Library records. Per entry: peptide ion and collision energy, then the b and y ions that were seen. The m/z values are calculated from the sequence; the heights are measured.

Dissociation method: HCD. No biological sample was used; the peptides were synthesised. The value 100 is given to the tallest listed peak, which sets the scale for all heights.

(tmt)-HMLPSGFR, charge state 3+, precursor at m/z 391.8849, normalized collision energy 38
175.119 = 14 (y(1)) | 184.118 = 5 (b(1)^2) | 249.638 = 1 (b(2)^2) | 282.150 = 3 (y(5)^2) | 322.187 = 1 (y(2)) | 367.229 = 100 (b(1)) | 379.209 = 7 (y(3)) | 466.241 = 27 (y(4)) |
498.270 = 27 (b(2)) | 500.268 = 1 (b(7)^2) | 563.294 = 30 (y(5)) | 611.354 = 2 (b(3))

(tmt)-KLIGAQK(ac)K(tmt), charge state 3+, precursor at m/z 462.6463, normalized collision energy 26
273.694 = 17 (y(2)^2) | 321.231 = 14 (b(4)^2) | 337.724 = 29 (y(3)^2) | 356.750 = 12 (b(5)^2) | 373.242 = 17 (y(4)^2) | 376.276 = 100 (y(1)) | 401.753 = 13 (y(5)^2) | 420.779 = 4 (b(6)^2) |
458.295 = 8 (y(6)^2) | 471.349 = 65 (b(2)) | 505.832 = 18 (b(7)^2) | 546.381 = 73 (y(2)) | 584.433 = 47 (b(3)) | 674.440 = 30 (y(3)) | 712.492 = 21 (b(5)) | 802.498 = 15 (y(5)) |
840.550 = 6 (b(6))

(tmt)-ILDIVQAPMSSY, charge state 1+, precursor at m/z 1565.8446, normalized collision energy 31
343.254 = 13 (b(1)) | 456.338 = 10 (b(2)) | 571.365 = 89 (b(3)) | 584.238 = 11 (y(5)) | 655.276 = 4 (y(6)) | 684.449 = 60 (b(4)) | 783.518 = 64 (b(5)) | 911.576 = 100 (b(6)) |
982.613 = 72 (b(7)) | 1079.666 = 2 (b(8)) | 1210.707 = 4 (b(9)) | 1297.739 = 3 (b(10)) | 1384.771 = 2 (b(11))

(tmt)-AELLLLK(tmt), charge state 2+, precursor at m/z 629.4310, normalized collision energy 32
301.207 = 41 (b(1)) | 376.276 = 83 (y(1)) | 430.250 = 82 (b(2)) | 489.360 = 73 (y(2)) | 543.334 = 71 (b(3)) | 602.444 = 80 (y(3)) | 656.418 = 100 (b(4)) | 715.528 = 61 (y(4)) |
769.502 = 91 (b(5)) | 828.612 = 54 (y(5)) | 882.586 = 52 (b(6)) | 957.655 = 43 (y(6))

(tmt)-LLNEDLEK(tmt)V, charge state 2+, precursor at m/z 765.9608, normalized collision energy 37
343.254 = 100 (b(1)) | 456.338 = 43 (b(2)) | 475.344 = 52 (y(2)) | 570.381 = 21 (b(3)) | 604.387 = 21 (y(3)) | 699.424 = 23 (b(4)) | 707.421 = 31 (b(8)^2) | 717.471 = 59 (y(4)) |
814.451 = 81 (b(5)) | 832.498 = 24 (y(5)) | 927.535 = 18 (b(6)) | 961.540 = 11 (y(6)) | 1056.578 = 29 (b(7)) | 1075.583 = 30 (y(7)) | 1188.667 = 31 (y(8))